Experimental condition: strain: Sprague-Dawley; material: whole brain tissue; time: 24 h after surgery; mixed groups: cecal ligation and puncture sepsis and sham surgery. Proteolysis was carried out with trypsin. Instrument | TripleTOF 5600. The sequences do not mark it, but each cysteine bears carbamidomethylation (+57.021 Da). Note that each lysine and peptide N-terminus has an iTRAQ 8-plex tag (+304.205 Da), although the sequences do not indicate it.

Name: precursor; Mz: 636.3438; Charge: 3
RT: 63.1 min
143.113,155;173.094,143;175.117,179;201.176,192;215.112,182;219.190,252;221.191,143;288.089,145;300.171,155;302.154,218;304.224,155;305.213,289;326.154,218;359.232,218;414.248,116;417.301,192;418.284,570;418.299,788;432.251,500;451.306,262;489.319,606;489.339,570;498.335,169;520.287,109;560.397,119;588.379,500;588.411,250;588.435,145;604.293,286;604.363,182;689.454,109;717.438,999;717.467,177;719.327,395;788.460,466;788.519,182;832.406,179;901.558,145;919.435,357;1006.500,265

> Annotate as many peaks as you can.
y1 175.117; y2-NH3 215.112; y4-H2O 414.248; b1 418.299; y4 432.251; b2 489.339; a3 560.397; b3 588.411; y6 604.293; b4 717.438; y7 719.327; b5 788.460; y8 832.406; b6 901.558; y9 919.435

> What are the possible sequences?
  LAVEALSSLDGDLSGR 0.99

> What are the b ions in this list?
b1, b2, b3, b4, b5 and b6.